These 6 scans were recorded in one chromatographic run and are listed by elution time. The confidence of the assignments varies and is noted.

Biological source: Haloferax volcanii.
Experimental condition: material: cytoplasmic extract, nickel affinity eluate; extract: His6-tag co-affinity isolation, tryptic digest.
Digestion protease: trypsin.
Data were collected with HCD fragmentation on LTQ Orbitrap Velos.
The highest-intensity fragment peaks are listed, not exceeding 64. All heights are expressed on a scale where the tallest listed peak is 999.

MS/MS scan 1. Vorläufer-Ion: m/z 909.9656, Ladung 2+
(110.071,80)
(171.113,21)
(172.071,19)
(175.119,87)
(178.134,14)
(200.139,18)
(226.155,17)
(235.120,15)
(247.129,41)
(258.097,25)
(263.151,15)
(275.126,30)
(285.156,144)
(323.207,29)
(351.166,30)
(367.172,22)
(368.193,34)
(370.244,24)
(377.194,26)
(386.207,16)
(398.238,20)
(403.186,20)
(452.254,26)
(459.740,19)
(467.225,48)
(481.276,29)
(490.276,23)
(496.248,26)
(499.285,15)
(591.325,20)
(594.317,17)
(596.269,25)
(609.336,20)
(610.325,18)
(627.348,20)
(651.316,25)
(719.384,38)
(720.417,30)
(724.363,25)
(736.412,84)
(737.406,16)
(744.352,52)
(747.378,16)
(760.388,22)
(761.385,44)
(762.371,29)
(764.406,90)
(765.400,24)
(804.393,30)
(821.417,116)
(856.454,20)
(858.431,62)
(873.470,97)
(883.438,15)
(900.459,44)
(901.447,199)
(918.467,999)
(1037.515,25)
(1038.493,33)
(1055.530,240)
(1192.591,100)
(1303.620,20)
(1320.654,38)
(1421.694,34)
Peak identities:
175.12: y1 +R
467.23: y3 +YE
596.27: y4 +E
724.36: y5 +K
821.42: y6 +P
918.47: y7 +P
459.74: y7^2
1055.53: y8 +H
1192.59: y9 +H
1320.65: y10 +Q
1421.69: y11 +T
171.11: b2 +IG
285.16: b3 +N
398.24: b4 +L
499.29: b5 +T
627.35: b6 +Q
764.41: b7 +H
804.39: y6-NH3
900.46: y7-H2O
1037.52: y8-H2O
1038.49: y8-NH3
1303.62: y10-NH3
481.28: b5-H2O
609.34: b6-H2O
610.33: b6-NH3
747.38: b7-NH3
370.24: a4
736.41: a7
172.07: int GN
226.16: int PK
235.12: int HP
247.13: int HH-CO
275.13: int HH
323.21: int PPK
367.17: int TQH
386.21: int GNLT
403.19: int QHH
452.25: int PPKE
110.07: imm. H
Putative peptide: IGNLTQHHPPKEYER - 0.99
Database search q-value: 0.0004
Precursor neutral mass: 1817.917 Da

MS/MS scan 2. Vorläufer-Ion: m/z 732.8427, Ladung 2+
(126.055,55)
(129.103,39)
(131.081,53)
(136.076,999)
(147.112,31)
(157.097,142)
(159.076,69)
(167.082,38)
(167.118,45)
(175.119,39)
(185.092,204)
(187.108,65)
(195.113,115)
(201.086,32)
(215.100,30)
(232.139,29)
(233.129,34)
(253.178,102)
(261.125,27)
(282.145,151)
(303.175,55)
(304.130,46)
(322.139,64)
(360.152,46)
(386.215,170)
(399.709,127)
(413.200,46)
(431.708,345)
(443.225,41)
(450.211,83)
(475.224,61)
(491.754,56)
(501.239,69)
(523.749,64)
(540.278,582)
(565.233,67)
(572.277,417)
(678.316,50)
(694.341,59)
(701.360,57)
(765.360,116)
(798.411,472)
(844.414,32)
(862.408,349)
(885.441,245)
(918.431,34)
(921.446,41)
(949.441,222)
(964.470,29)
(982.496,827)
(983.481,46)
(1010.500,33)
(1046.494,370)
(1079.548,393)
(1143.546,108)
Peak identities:
175.12: y1 +R
232.14: y2 +G
303.18: y3 +A
450.21: y4 +M[Oxidation]
565.23: y5 +D
678.32: y6 +L
765.36: y7 +S
862.41: y8 +P
431.71: y8^2
949.44: y9 +S
475.22: y9^2
1046.49: y10 +P
523.75: y10^2
1143.55: y11 +P
572.28: y11^2
159.08: b2 +SA
322.14: b3 +Y
386.22: y4-CH4SO
501.24: y5-CH4SO
701.36: y7-CH4SO
798.41: y8-CH4SO
399.71: y8-CH4SO^2
885.44: y9-CH4SO
443.23: y9-CH4SO^2
982.50: y10-CH4SO
491.75: y10-CH4SO^2
1079.55: y11-CH4SO
540.28: y11-CH4SO^2
304.13: b3-H2O
131.08: a2
157.10: int PS-CO
167.08: int PS-H2O
167.12: int PP-CO
185.09: int PS
195.11: int PP
233.13: int YP-CO
261.13: int YP
282.15: int PPS
413.20: int PSLD
136.08: imm. Y
Putative peptide: SAYPPSPSLDM[Oxidation]AGR - 0.99
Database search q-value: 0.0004
Precursor neutral mass: 1463.671 Da

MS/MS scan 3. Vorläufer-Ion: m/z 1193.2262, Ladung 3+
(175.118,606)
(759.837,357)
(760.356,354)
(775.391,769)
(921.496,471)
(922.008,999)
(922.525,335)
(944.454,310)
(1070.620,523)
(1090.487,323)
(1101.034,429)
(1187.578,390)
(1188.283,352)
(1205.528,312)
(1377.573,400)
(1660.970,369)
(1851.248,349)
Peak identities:
175.12: y1 +R
1070.62: y10
921.50: y18^2
1101.03: y21^2 +EDD
775.39: b6
1090.49: b9 +AED
1205.53: b10 +D
1377.57: b12 +GD
Putative peptide: RVFWADAEDDGDEDDSSAAGIERPLVVTESVAR - 0.60
Precursor neutral mass: 3576.657 Da

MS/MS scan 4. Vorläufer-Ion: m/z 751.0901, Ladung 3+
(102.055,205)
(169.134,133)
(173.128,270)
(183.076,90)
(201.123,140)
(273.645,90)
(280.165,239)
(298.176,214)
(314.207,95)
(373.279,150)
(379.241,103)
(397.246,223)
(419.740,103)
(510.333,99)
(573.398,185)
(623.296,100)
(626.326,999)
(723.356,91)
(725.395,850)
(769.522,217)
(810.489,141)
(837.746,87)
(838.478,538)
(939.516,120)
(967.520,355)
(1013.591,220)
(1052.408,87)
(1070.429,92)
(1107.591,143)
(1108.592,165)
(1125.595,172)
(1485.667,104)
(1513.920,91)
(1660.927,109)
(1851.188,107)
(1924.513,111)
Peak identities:
373.28: y3 +LLK
573.40: y5 +TV
769.52: y7 +PV
1013.59: y9 +DE
626.33: b6
725.40: b7 +V
838.48: b8 +L
419.74: b8^2
967.52: b9 +E
1125.60: b11 +AS
1107.59: b11-H2O
810.49: a8
173.13: int SL-CO
201.12: int SL
280.17: int PVT-H2O
298.18: int PVT
314.21: int TVL
397.25: int PVTV
510.33: int PVTVL
102.06: imm. E
1108.59: b11-H2O isotope
Putative peptide: SGRPLDVLEASLDEPVTVLLK - 0.90
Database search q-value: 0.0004
Precursor neutral mass: 2250.248 Da

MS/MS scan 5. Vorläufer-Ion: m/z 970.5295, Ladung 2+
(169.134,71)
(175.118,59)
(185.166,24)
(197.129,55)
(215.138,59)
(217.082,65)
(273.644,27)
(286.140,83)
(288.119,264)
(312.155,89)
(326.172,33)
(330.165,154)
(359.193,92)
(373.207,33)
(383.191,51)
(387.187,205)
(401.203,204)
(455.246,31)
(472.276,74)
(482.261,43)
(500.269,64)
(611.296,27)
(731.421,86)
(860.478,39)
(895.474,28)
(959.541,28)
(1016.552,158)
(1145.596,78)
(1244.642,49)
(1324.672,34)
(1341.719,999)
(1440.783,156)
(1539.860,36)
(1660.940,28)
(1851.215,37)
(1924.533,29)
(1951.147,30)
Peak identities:
175.12: y1 +R
731.42: y7
959.54: y9 +VE
1016.55: y10 +G
1145.60: y11 +E
1341.72: y13 +PV
1440.78: y14 +V
1539.86: y15 +V
215.14: b2 +IT
330.17: b3 +D
401.20: b4 +A
500.27: b5 +V
197.13: b2-H2O
312.16: b3-H2O
383.19: b4-H2O
482.26: b5-H2O
373.21: a4
472.28: a5
217.08: int TD
286.14: int DAV
288.12: int TDA
326.17: int PVE
387.19: int TDAV
Putative peptide: ITDAVVPVEGVEAMLAGLR - 0.99
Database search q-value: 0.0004
Precursor neutral mass: 1939.044 Da

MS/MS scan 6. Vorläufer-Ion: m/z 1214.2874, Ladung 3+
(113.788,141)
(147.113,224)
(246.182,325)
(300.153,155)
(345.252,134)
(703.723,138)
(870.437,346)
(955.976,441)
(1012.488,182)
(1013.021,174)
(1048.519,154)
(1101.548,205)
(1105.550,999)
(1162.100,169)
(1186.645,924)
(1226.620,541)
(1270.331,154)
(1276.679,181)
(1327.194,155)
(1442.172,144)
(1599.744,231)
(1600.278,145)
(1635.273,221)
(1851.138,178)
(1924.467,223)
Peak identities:
147.11: y1 +K
246.18: y2 +V
345.25: y3 +V
870.44: b8
955.98: b17^2
1105.55: b20^2 +LAD
1162.10: b21^2 +I
1226.62: b22^2 +E
Putative peptide: VVGDRDLDEVVREVEAELADIEVTTEEEGVVVK - 0.90
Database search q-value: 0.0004
Precursor neutral mass: 3639.840 Da